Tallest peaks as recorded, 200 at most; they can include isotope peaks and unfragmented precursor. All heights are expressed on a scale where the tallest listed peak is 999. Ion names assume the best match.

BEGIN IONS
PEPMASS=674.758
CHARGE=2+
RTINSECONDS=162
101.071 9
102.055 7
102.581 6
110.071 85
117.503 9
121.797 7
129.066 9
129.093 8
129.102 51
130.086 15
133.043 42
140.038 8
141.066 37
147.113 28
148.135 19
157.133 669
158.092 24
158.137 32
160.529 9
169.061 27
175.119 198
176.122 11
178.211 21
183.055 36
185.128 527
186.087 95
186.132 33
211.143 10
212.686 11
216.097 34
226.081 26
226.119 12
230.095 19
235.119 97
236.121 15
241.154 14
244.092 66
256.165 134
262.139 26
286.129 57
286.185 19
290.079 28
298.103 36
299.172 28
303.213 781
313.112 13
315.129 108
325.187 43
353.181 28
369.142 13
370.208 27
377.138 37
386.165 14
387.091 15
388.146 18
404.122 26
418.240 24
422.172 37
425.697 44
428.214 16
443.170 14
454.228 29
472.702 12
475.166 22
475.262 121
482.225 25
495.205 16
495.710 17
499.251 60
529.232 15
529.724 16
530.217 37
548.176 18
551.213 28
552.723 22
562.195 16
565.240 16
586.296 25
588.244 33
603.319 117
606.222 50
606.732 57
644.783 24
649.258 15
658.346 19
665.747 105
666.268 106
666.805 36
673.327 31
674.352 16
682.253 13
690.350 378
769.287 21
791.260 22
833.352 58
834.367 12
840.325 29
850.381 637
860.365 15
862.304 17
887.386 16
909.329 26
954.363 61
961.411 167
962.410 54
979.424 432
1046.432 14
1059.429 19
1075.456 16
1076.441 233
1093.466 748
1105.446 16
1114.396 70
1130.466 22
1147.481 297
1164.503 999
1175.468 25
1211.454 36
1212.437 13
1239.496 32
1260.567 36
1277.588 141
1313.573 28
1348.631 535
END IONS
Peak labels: 147.113 -> y1; 262.139 -> y2; 422.172 -> y3; 551.213 -> y4; 682.253 -> y5; 769.287 -> y6; 840.325 -> y7; 954.363 -> y8; 1114.396 -> y9; 1211.454 -> y10; 606.222 -> y10^2; 235.119 -> b2; 129.102 -> y1-H2O; 130.086 -> y1-NH3; 377.138 -> b3-H2O; 649.258 -> b6-H2O; 909.329 -> b8-H2O; 665.747 -> prec-H2O^2; 102.055 -> immonium E; 110.071 -> immonium H; 133.043 -> immonium C(cam); 236.121 -> b2 M+1
Proposed peptides: {"HPC(cam)NASMEC(cam)DK": 0.90}
Molecular formula: C51H81N17O20S3 | Calculated mass: 1347.5006 Da | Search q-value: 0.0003 | Order taken from the database: none

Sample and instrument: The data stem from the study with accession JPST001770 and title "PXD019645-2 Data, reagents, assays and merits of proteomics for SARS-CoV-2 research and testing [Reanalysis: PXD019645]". Peptides were produced with trypsin as the protease. Instrument = Orbitrap Fusion Lumos.